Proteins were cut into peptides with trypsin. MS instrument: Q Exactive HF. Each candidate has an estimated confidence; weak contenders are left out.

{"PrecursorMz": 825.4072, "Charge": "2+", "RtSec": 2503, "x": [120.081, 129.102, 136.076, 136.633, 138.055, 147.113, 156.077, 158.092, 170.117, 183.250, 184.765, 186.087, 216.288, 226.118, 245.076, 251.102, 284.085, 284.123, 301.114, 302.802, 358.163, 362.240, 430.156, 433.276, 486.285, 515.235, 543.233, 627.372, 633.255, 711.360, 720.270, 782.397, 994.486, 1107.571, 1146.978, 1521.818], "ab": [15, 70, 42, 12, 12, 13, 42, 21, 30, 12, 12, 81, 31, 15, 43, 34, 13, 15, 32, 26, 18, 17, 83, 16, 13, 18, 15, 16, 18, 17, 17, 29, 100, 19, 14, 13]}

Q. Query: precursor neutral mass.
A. Subtract 1.00728 from the m/z and multiply the result by 2: 1648.800 Da.

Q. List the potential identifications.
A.
- NADEIIPDAYDASKK - almost certain

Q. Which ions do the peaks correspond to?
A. 129.102 y(1)-18 | 136.076 immonium Y | 147.113 y(1) | 158.092 a(2) | 186.087 b(2) | 245.076 int(DE) | 284.085 b(3)-17 | 284.123 int(PDA) | 301.114 b(3) | 358.163 int(DEI) | 362.240 y(3) | 430.156 b(4) | 433.276 y(4) | 543.233 b(5) | 711.360 y(6) | 782.397 y(7) | 994.486 y(9) | 1107.571 y(10)

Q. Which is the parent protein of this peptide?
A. Catalase-peroxidase (katG, Q7Z7W6, Aspergillus fumigatus), residues 370 to 384.

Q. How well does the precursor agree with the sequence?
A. Calculation gives m/z 825.4045, hence an error of +3.3 ppm.

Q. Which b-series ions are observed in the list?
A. b2, b3, b4 and b5.

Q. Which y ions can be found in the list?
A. y1, y3, y4, y6, y7, y9 and y10.